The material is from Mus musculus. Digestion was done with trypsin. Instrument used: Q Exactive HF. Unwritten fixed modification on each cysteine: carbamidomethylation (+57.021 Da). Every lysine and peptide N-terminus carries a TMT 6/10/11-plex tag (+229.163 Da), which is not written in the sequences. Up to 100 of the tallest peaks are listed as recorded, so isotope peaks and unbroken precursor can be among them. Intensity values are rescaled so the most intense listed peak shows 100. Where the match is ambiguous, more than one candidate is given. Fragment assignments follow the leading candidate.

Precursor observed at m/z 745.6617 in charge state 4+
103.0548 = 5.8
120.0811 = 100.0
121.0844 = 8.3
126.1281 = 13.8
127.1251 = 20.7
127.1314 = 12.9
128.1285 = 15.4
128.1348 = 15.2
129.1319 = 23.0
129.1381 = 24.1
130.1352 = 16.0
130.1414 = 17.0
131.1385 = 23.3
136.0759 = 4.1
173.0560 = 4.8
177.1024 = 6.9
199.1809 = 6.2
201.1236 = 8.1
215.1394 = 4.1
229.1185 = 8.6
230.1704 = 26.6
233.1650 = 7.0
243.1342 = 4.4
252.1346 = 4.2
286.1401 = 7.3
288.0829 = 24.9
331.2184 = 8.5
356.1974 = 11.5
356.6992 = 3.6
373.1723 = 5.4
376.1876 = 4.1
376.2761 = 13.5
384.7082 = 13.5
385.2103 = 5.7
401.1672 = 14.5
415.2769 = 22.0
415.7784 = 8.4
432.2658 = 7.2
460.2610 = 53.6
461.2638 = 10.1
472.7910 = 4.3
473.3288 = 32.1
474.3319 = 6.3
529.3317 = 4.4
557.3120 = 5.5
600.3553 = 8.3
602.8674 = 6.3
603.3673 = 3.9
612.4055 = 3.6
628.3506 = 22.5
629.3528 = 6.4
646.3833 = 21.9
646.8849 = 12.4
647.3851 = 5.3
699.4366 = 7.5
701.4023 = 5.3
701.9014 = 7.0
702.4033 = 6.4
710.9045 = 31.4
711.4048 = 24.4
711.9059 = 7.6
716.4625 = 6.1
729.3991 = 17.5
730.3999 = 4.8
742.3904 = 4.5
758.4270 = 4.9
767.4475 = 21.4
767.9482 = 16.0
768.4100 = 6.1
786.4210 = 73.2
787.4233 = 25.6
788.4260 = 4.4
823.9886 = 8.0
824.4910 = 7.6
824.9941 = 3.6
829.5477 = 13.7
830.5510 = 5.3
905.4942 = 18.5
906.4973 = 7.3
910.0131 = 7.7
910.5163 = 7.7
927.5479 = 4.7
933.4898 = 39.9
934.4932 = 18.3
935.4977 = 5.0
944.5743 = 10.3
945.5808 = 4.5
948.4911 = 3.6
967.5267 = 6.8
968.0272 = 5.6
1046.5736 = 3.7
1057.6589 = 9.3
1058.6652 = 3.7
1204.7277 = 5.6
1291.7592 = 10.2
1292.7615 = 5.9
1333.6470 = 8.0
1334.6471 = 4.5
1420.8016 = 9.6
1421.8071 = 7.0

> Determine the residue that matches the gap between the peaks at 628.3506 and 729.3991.
Gap of 101.0485 observed, consistent with residue mass 101.0477 for threonine (T).

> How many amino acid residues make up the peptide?
23 residues.

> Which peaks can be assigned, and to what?
y1+ +K 376.28; y2+ +P 473.33; y4+ +SR 716.46; y5+ +I 829.55; y5++ 415.28; y6+ +D 944.57; y6++ 472.79; y7+ +L 1057.66; y7++ 529.33; y8+ +F 1204.73; y8++ 602.87; y9+ +S 1291.76; y9++ 646.38; y10+ +E 1420.80; y10++ 710.90; y11++ +I 767.45; y12++ +L 823.99; y14++ +GD 910.01; y15++ +D 967.53; b1+ +T 331.22; b2+ +E 460.26; b3+ +P 557.31; b4+ +A 628.35; b5+ +T 729.40; b6+ +G 786.42; b7+ +F 933.49; b8+ +I 1046.57; b11+ +DGD 1333.65; y3-NH3+ 612.41; y4-NH3+ 699.44; y6-NH3+ 927.55; y10-H2O++ 701.90; b6-H2O+ 768.41; a2+ 432.27; a4+ 600.36; a5+ 701.40; a6+ 758.43; a7+ 905.49; internal-DG 173.06; internal-IS 201.12; internal-IE-CO 215.14; internal-ID 229.12; internal-IE 243.13; internal-IDG 286.14; internal-DGD 288.08; internal-FID 376.19; internal-IDGD 401.17; imm(F) 120.08; intact tag 230.17; tag reporter 126.13; tag reporter 127.13; tag reporter 127.13; tag reporter 128.13; tag reporter 128.13; tag reporter 129.13; tag reporter 129.14; tag reporter 130.14; tag reporter 130.14; tag reporter 131.14; imm(F) iso1 121.08; y5++ iso1 415.78; b2+ iso1 461.26; y2+ iso1 474.33; y8++ iso1 603.37; b4+ iso1 629.35; y9++ iso1 646.88; y9++ iso2 647.39; y10-H2O++ iso1 702.40; y10++ iso1 711.40; y10++ iso2 711.91; b5+ iso1 730.40; y11++ iso1 767.95; b6+ iso1 787.42; b6+ iso2 788.43; y12++ iso1 824.49; y12++ iso2 824.99; y5+ iso1 830.55; a7+ iso1 906.50; y14++ iso1 910.52; b7+ iso1 934.49; b7+ iso2 935.50; y6+ iso1 945.58; y15++ iso1 968.03; y7+ iso1 1058.67; y9+ iso1 1292.76; b11+ iso1 1334.65; y10+ iso1 1421.81

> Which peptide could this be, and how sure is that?
TEPATGFIDGDLIESFLDISRPK - secure, 99%

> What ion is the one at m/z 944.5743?
For m/z 944.5743, the assignment is y6+: the last 6 residues (DISRPK), charge 1+.

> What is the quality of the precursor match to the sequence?
Theoretical m/z 745.6574; mass error +5.7 ppm.

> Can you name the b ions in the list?
b1, b2, b3, b4, b5, b6, b7, b8 and b11.